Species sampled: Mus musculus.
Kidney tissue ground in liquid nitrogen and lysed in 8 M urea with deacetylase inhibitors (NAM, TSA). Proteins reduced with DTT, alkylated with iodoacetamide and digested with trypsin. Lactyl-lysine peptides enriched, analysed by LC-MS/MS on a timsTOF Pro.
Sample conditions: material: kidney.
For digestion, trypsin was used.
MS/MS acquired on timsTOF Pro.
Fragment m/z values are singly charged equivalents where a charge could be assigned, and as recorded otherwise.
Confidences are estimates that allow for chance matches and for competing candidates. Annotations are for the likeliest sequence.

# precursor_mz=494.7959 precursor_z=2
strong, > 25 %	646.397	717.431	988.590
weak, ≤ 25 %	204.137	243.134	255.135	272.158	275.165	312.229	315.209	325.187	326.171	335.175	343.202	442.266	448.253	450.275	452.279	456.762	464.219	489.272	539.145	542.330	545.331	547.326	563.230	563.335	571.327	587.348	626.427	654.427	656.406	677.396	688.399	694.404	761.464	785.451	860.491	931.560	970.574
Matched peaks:
ion	m/z
y2 +GK	204.137
y3 +M	335.175
y4 +L	448.253
y5 +V	547.326
y6 +V	646.397
y7 +A	717.431
y8 +K[hydroxyisobutyryl]	931.560
b2 +GK[hydroxyisobutyryl]	272.158
b3 +A	343.202
b4 +V	442.266
b6 +VL	654.427
b7 +M	785.451
b2-NH3	255.135
b3-H2O	325.187
b3-NH3	326.171
a6	626.427
p	988.590
internal-VVL	312.229
Peptide call: GK[hydroxyisobutyryl]AVVLMGK - 0.90
Modified residues: hydroxyisobutyrylation on K2
Molecular formula: C44H81N11O12S
Mass error: -1.5 ppm
Intensity explained: 77%
Source protein: Large ribosomal subunit protein uL10 (Rplp0, P14869)
Position in protein: 49-57
Organism: Mus musculus
Precursor neutral mass: 987.577 Da
Residues whose order the peaks leave open: G8-K9